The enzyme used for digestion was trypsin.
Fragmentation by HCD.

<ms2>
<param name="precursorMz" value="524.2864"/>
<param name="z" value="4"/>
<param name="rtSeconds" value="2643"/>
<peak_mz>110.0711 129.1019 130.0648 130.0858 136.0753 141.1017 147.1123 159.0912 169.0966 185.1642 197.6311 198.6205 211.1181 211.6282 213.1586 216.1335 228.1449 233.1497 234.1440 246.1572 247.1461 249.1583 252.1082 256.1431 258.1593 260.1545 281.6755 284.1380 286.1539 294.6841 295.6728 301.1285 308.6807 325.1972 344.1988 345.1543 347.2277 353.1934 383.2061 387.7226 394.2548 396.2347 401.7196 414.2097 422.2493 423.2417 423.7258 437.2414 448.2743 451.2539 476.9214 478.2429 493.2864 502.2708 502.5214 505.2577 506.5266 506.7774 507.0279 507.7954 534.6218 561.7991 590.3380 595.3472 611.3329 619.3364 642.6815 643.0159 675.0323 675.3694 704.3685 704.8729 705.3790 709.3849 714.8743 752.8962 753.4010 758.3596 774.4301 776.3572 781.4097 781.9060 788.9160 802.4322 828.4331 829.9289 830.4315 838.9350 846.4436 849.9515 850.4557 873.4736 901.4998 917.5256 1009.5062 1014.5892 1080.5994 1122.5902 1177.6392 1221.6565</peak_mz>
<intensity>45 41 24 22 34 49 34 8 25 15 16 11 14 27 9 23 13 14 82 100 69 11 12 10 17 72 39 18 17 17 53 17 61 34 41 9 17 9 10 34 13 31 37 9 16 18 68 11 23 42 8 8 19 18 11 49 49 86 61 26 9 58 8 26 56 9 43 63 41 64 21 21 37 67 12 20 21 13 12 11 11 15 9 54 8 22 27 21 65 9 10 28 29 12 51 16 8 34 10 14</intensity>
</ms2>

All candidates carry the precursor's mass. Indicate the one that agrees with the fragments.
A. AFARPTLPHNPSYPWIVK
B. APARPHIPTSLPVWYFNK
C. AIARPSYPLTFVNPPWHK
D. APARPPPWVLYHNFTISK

The answer is APARPPPWVLYHNFTISK, option D. Ion types: b and y; matched: 2 for A, 10 for B, 2 for C and 31 for D.

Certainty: 0.99
Peak labels: {"y1": 147.1123, "y2": 234.1440, "y3": 347.2277, "y4": 448.2743, "y5": 595.3472, "y6": 709.3849, "y7": 846.4436, "y7^2": 423.7258, "y8": 1009.5062, "y8^2": 505.2577, "y9": 1122.5902, "y9^2": 561.7991, "y10": 1221.6565, "y10^2": 611.3329, "y11^2": 704.3685, "y12^2": 752.8962, "y12^3": 502.2708, "y13^3": 534.6218, "y14^2": 849.9515, "y16^3": 642.6815, "y17^3": 675.0323, "y17^4": 506.5266, "b2": 169.0966, "b4": 396.2347, "b4^2": 198.6205, "b5": 493.2864, "b5^2": 247.1461, "b6": 590.3380, "b6^2": 295.6728, "b7^2": 344.1988, "b8": 873.4736, "b8^2": 437.2414, "y1-18": 129.1019, "y1-17": 130.0858, "y2-18": 216.1335, "y7-18": 828.4331, "a2": 141.1017, "int VL-28": 185.1642, "int VL": 213.1586, "int AR": 228.1449, "int HN": 252.1082, "int PW-28": 256.1431, "int WV-28": 258.1593, "int PW": 284.1380, "int WV": 286.1539, "int YH": 301.1285, "int PAR": 325.1972, "int PWV": 383.2061, "int LYH": 414.2097, "int PARP": 422.2493, "int PPPW": 478.2429, "Imm-H": 110.0711, "Imm-Y": 136.0753, "Imm-W": 159.0912, "y17^4 isotope": 506.7774, "y17^4 2nd isotope": 507.0279, "y16^3 isotope": 643.0159, "y17^3 isotope": 675.3694, "y11^2 isotope": 704.8729, "y12^2 isotope": 753.4010, "y14^2 isotope": 850.4557}